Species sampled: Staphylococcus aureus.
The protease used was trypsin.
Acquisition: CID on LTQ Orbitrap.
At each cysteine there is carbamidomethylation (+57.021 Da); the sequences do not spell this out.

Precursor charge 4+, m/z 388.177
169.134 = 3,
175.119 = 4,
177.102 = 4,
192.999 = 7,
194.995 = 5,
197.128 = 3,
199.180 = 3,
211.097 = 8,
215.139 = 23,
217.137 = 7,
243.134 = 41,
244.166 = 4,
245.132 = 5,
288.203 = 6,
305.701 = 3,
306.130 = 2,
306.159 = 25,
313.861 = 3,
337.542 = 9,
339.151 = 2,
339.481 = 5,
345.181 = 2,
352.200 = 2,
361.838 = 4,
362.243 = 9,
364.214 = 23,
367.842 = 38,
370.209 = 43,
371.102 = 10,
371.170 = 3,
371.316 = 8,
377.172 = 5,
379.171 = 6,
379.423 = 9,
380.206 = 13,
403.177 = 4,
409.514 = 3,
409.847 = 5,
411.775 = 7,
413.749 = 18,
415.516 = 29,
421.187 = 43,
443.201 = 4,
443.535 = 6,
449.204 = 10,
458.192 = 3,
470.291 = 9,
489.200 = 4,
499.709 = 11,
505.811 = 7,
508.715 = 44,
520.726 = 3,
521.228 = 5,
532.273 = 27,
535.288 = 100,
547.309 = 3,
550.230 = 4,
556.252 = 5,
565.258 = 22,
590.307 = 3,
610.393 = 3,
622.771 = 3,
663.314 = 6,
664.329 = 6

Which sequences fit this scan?
GFSYHHDATLDMR (confident, 98%)

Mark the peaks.
b_9++	508.715
y_3+	421.187
b_11+++	415.516
y_2+	306.159
b_10++	565.258
b_9-H2O++	499.709
y_11+++	449.204
y_3++	211.097
b_9+++	339.481
b_10-H2O++	556.252
b_10+++	377.172
a_2+	177.102
y_3-H2O+	403.177
y_1+	175.119
b_11++	622.771
b_8++	458.192

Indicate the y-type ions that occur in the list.
y1, y2, y3 and y11.

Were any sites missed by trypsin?
None were missed.

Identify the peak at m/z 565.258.
The peak at m/z 565.258 is assigned to b_10++, which represents the first 10 residues (GFSYHHDATL), charge 2+.